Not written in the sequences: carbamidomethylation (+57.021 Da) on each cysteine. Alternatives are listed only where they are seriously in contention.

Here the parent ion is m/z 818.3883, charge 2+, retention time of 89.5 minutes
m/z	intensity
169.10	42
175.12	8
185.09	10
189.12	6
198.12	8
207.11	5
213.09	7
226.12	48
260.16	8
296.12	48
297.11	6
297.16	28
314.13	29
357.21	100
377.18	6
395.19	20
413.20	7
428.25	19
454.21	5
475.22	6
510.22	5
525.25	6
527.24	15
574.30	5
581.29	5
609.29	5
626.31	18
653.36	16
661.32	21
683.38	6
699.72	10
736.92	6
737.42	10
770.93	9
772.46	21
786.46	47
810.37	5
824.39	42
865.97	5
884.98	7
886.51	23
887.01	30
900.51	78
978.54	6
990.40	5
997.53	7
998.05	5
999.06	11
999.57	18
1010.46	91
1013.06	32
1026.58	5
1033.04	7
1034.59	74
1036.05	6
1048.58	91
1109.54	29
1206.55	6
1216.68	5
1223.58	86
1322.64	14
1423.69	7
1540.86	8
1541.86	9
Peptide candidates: {"DPTVNVWYSVNGER": "firm"}
Formula: C72H106N20O24
Calculated mass: 1634.7689 Da
Precursor error: -4.2 ppm
Matched intensity: 36%
Source protein: Eukaryotic translation initiation factor 3 subunit I (Eif3i, A0A8C2MPX7)
Position in protein: 40-53
Neutral mass: 1634.762 Da
Order taken from the database: D1-P2, N11-E13
Peak labels:
1010.46	y8
1223.58	y10
296.12	b3-18
824.39	y7
1109.54	y9
314.13	b3
661.32	y6
395.19	b4-18
626.31	b6
527.24	b5
1322.64	y11
185.09	a2
175.12	y1
213.09	b2
413.20	b4
1423.69	y12
475.22	y4
1206.55	y10-17
574.30	y5
510.22	b5-17

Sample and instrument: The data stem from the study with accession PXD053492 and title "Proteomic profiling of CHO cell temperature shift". The sample was sourced from Cricetulus griseus. Sample details: strain: CHO-K1 (monoclonal antibody producing); material: cells; medium: SFM-II; treatment: 37 °C (no shift). enzyme=trypsin. The mass spectrometer used was Orbitrap Eclipse, with HCD as the fragmentation method.